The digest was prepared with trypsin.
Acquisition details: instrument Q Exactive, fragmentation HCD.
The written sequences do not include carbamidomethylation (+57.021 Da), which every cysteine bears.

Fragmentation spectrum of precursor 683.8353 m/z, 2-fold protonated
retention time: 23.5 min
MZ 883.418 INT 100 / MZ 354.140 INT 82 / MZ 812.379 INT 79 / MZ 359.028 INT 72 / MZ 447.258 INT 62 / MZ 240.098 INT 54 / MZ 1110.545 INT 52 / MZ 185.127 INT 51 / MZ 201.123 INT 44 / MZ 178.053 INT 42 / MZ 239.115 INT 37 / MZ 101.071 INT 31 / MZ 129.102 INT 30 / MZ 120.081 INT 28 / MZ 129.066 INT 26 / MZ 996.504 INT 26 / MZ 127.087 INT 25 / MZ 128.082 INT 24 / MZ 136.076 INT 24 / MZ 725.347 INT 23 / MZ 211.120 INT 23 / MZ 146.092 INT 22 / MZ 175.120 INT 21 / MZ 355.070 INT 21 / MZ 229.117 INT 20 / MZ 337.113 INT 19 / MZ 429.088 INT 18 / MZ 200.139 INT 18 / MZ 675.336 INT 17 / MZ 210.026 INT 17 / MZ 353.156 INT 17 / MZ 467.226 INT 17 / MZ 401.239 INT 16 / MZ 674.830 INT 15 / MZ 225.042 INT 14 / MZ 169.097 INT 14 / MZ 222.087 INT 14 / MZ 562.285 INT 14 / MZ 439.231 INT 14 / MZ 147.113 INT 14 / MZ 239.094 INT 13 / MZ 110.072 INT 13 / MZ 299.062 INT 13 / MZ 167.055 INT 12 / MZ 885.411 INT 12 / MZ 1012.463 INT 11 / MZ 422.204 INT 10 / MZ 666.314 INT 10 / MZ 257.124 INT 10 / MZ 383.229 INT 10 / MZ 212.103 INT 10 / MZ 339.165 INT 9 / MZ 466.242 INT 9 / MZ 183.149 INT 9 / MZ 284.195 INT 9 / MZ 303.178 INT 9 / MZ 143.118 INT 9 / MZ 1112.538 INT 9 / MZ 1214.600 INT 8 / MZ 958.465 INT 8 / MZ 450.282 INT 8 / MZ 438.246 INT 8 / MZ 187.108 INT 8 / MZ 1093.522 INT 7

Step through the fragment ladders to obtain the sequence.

Precursor m/z = 683.8353, charge = 2+, neutral mass = 1365.656 Da.

We read the y series from the C-terminus, starting from water plus a proton (19.018):
y1 185.127: +166.109 = R(+10.01)
y2 284.195: +99.068 = V
y3 447.258: +163.063 = Y
y4 562.285: +115.027 = D
y5 725.347: +163.062 = Y
y6 812.379: +87.032 = S
y7 883.418: +71.039 = A
y8 996.504: +113.086 = L/I
y9 1110.545: +114.041 = N
MH+ exceeds the last y ion by 256.12, corresponding to tentatively Q + Q

Putting the steps together: [256.12]NLASYDYVR[+10.0083]. This is not a full sequence. Read L as L or I.

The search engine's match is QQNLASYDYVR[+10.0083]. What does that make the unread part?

256.12 = QQ (calculated 256.117)
Peptide mass: 1365.655 Da (calculated).

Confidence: 0.99
Fragment ions: 185.127 [y1], 284.195 [y2], 447.258 [y3], 562.285 [y4], 725.347 [y5], 812.379 [y6], 883.418 [y7], 996.504 [y8], 1110.545 [y9], 257.124 [b2], 1093.522 [y9-NH3], 239.115 [b2-H2O], 240.098 [b2-NH3], 353.156 [b3-H2O], 354.140 [b3-NH3], 466.242 [b4-H2O], 467.226 [b4-NH3], 101.071 [a1], 674.830 [precursor-H2O(2+)], 136.076 [imm. Y], 675.336 [precursor-H2O(2+)+i]